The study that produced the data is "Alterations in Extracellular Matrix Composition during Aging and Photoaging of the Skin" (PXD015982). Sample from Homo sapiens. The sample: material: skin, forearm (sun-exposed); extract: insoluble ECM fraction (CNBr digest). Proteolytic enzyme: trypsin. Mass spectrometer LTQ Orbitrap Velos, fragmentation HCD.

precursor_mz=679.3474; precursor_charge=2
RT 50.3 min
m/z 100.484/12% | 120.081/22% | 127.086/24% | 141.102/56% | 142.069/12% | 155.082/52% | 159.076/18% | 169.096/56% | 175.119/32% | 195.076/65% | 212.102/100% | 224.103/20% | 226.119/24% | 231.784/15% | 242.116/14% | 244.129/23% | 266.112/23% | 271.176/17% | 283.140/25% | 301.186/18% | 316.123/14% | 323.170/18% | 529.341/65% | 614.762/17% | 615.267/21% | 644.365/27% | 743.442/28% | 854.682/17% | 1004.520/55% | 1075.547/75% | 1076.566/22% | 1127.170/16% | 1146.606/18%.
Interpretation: NPAATC[+57.0215]VDLQLR (prob. 99%)
PTMs: carbamidomethylation on C6
Formula: C56H96N18O19S
Mass error: -1.3 ppm
Backbone bonds with an ion: 7 of 11
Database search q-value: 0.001
Protein match: Isoform 2 of Carboxypeptidase Z (CPZ, Q66K79-2)
Residues whose order the peaks leave open: N1-P2, T5-C6, L9-L11
Peak labels: 141.102 [PA-CO internal]; 169.096 [PA internal]; 175.119 [y1]; 195.076 [b2-NH3]; 212.102 [b2]; 226.119 [AAT-H2O internal]; 244.129 [AAT internal]; 266.112 [b3-NH3]; 271.176 [y2-NH3]; 283.140 [b3]; 529.341 [y4]; 615.267 [b6]; 644.365 [y5]; 743.442 [y6]; 1004.520 [y8]; 1075.547 [y9]; 1146.606 [y10]